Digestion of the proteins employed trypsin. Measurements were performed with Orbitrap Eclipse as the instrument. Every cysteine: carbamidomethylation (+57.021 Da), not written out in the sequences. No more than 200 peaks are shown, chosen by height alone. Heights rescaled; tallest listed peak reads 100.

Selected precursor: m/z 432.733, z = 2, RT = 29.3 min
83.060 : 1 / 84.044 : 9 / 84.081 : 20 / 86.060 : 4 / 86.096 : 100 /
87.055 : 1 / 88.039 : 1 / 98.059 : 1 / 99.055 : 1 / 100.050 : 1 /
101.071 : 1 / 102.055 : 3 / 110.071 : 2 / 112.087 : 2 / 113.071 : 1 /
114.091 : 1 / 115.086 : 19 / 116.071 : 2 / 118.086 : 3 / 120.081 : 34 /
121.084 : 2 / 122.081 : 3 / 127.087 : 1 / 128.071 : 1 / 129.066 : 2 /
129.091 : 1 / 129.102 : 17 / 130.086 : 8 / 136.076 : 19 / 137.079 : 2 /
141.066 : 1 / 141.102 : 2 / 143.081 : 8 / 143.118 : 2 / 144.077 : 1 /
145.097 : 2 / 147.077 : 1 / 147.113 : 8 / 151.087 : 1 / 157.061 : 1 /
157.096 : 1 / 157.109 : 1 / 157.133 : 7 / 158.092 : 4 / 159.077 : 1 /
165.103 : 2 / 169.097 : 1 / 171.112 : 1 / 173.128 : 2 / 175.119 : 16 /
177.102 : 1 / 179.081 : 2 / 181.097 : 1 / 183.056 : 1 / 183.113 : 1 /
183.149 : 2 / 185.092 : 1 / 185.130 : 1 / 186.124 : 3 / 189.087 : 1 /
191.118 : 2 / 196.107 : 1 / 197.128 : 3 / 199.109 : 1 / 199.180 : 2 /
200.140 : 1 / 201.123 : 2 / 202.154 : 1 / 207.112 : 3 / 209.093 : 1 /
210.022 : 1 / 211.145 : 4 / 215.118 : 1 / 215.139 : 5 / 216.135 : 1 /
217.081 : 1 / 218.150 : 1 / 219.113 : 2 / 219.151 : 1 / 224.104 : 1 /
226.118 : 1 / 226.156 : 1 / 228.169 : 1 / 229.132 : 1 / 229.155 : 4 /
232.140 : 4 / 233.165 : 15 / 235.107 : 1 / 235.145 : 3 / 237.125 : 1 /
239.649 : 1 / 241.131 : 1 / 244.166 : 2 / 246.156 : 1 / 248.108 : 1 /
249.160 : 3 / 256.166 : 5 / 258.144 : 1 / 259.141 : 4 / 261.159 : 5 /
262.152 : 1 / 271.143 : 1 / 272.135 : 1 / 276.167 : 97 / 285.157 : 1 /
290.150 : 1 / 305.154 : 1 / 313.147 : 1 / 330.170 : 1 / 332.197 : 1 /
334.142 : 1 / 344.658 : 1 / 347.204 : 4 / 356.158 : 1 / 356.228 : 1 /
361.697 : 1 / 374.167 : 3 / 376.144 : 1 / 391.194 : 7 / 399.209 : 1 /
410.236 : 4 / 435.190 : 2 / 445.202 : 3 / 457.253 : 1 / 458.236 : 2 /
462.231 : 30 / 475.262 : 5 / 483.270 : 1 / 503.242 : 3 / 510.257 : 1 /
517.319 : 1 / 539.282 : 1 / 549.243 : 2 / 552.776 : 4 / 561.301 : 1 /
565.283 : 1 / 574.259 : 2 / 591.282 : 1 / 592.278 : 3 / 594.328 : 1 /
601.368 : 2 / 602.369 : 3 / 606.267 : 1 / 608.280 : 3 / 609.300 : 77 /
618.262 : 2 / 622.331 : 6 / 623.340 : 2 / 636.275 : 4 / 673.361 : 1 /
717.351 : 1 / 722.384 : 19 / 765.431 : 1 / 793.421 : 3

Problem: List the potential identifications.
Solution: AAIFADTR
Probability: 99%

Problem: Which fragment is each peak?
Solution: 86.096 [immonium L/I], 88.039 [immonium D], 112.087 [immonium R-NH3], 115.086 [a2], 120.081 [immonium F], 121.084 [immonium F isotope], 143.081 [b2], 157.109 [y1-H2O], 157.133 [int AI-CO], 158.092 [y1-NH3], 175.119 [y1], 185.130 [int AI], 189.087 [int DT-CO], 191.118 [int FA-CO], 217.081 [int DT], 219.113 [int FA], 228.169 [a3], 233.165 [int IF-CO], 256.166 [b3], 259.141 [y2-NH3], 261.159 [int IF], 276.167 [y2], 305.154 [y5++], 332.197 [int AIF], 334.142 [int FAD], 361.697 [y6++], 374.167 [y3-NH3], 391.194 [y3], 435.190 [int FADT], 445.202 [y4-NH3], 462.231 [y4], 592.278 [y5-NH3], 609.300 [y5], 722.384 [y6], 793.421 [y7]

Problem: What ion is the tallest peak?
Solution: m/z 86.096 is labelled immonium L/I, which refers to the immonium ion of leucine or isoleucine.

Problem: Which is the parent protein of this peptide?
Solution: Long chain acyl-CoA synthetase 9 (KIW84_061175, A0A9D5A3T3, Pisum sativum), residues 133 to 140.

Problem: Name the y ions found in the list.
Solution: y1, y2, y3, y4, y5, y6 and y7.

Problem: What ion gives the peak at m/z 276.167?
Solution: Ion y2 is the peak at m/z 276.167: the last 2 residues (TR), charge 1+.